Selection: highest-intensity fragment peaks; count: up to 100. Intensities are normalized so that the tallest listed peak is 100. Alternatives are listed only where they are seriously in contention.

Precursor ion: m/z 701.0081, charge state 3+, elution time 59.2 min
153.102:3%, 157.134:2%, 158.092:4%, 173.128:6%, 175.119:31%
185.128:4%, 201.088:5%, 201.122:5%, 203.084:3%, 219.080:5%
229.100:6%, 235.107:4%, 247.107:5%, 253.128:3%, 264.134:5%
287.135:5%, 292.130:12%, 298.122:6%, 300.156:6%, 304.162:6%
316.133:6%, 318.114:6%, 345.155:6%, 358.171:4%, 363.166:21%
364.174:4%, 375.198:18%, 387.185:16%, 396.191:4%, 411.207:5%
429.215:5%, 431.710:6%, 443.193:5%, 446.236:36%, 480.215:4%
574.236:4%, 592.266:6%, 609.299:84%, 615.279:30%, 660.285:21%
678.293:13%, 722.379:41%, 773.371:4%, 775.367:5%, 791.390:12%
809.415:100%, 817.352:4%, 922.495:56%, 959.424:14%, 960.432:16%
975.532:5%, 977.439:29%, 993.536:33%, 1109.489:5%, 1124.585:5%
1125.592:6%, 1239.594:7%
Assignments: y1 +R 175.119 | y2 +E 304.162 | y3 +A 375.198 | y4 +A 446.236 | y5 +Y 609.299 | y6 +L 722.379 | y7 +S 809.415 | y8 +L 922.495 | y9 +A 993.536 | y10 +M 1124.585 | y11 +D 1239.594 | b2 +QY 292.130 | b3 +A 363.166 | b6 +PMS 678.293 | b9 +IAD 977.439 | y1-NH3 158.092 | y2-NH3 287.135 | y3-NH3 358.171 | y9-H2O 975.532 | b3-H2O 345.155 | b4-NH3 443.193 | b5-NH3 574.236 | b6-H2O 660.285 | b7-H2O 773.371 | b9-H2O 959.424 | a2 264.134 | int IA-CO 157.134 | int SI-CO 173.128 | int IA 185.128 | int AE 201.088 | int SI 201.122 | int MA 203.084 | int MS 219.080 | int PM 229.100 | int YA 235.107 | int PMS-H2O 298.122 | int IAD 300.156 | int PMS 316.133 | int ADM 318.114 | int SIAD 387.185 | int PMSI 429.215 | int PMSIAD 615.279 | b9-H2O M+1 960.432 | y10 M+1 1125.592
ID: QYAPMSIADMALSLYAAER
Match confidence: 99%
PTMs: none; Calculated monoisotopic mass: 2100.0020 Da; Error: +0.2 ppm; Intensity explained: 92%; Backbone bonds with an ion: 14 of 18; Stretches of unproven order: Q1-Y2, P4-S6, I7-A8

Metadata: Protease: trypsin. Instrument: Q Exactive.